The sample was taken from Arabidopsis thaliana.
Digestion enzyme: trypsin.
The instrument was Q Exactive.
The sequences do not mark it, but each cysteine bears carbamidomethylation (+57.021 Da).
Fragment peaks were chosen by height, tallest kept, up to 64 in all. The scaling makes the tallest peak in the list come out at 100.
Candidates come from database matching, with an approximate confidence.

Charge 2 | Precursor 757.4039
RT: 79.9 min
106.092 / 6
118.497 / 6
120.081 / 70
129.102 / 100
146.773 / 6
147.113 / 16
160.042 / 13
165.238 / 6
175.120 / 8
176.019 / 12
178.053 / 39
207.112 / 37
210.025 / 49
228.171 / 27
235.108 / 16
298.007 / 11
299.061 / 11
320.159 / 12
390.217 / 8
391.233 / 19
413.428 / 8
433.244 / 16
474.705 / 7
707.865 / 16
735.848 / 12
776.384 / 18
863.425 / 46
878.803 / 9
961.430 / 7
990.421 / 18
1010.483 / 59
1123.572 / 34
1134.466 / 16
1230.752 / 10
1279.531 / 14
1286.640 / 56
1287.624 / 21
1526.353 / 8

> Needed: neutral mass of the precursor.
1512.793 Da, found by subtracting 1.00728 from the m/z and multiplying the difference by 2.

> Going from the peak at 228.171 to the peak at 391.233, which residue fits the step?
The gap amounts to 163.062; the matching residue is tyrosine (Y) at residue mass 163.063.

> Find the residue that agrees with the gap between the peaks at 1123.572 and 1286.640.
The separation is 163.068, consistent with tyrosine (Y) at residue mass 163.063.

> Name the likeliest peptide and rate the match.
VKYLFSAESVSQR - 99%

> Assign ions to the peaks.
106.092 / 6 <?>
118.497 / 6 <?>
120.081 / 70 <immonium F>
129.102 / 100 <?>
146.773 / 6 <?>
147.113 / 16 <?>
160.042 / 13 <?>
165.238 / 6 <?>
175.120 / 8 <y1+>
176.019 / 12 <?>
178.053 / 39 <?>
207.112 / 37 <int FS-CO>
210.025 / 49 <?>
228.171 / 27 <b2+>
235.108 / 16 <int FS>
298.007 / 11 <?>
299.061 / 11 <?>
320.159 / 12 <?>
390.217 / 8 <y3+>
391.233 / 19 <b3+>
413.428 / 8 <?>
433.244 / 16 <?>
474.705 / 7 <?>
707.865 / 16 <y12++>
735.848 / 12 <?>
776.384 / 18 <y7+>
863.425 / 46 <y8+>
878.803 / 9 <?>
961.430 / 7 <?>
990.421 / 18 <?>
1010.483 / 59 <y9+>
1123.572 / 34 <y10+>
1134.466 / 16 <?>
1230.752 / 10 <?>
1279.531 / 14 <?>
1286.640 / 56 <y11+>
1287.624 / 21 <?>
1526.353 / 8 <?>

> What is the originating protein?
V-type proton ATPase subunit F (VHA-F, Q9ZQX4), residues 116 to 128.

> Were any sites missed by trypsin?
The peptide has 1, after K2.

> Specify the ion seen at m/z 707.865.
The peak at m/z 707.865 is assigned to y12++, which represents the last 12 residues (KYLFSAESVSQR), charge 2+.